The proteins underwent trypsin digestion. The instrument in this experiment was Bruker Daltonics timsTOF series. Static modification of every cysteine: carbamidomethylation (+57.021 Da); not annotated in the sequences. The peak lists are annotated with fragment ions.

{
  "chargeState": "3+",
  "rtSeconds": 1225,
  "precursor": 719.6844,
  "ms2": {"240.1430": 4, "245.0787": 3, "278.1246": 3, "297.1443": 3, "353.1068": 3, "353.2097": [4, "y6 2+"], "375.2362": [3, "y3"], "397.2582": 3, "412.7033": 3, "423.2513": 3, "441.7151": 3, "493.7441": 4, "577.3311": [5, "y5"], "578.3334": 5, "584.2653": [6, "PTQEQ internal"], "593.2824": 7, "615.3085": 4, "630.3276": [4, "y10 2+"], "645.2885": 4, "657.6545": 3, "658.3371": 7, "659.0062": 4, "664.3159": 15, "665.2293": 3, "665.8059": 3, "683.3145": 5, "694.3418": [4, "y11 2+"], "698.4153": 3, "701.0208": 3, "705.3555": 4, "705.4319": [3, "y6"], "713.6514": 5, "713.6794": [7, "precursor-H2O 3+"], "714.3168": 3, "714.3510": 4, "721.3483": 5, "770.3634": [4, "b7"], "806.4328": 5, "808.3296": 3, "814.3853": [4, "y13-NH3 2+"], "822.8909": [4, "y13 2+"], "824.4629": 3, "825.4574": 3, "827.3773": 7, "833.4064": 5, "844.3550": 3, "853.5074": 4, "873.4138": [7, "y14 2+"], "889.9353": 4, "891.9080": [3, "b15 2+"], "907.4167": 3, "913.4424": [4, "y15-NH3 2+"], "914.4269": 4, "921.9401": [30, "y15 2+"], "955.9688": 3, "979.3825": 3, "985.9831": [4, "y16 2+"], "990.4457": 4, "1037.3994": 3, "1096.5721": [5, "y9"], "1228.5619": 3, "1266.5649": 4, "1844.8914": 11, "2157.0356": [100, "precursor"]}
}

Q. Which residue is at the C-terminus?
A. Arginine [R].

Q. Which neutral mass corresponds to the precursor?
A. Neutral mass: 2156.031 Da; formula: (m/z − 1.00728) × 3.

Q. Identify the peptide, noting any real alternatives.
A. GEKPTQEQYDEFKTTVTR, probability 0.99

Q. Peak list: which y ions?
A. y3, y5, y6, y9, y10, y11, y13, y14, y15 and y16.

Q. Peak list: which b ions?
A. b7 and b15.

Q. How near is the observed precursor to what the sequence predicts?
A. Computed m/z 719.6868, giving -3.3 ppm error.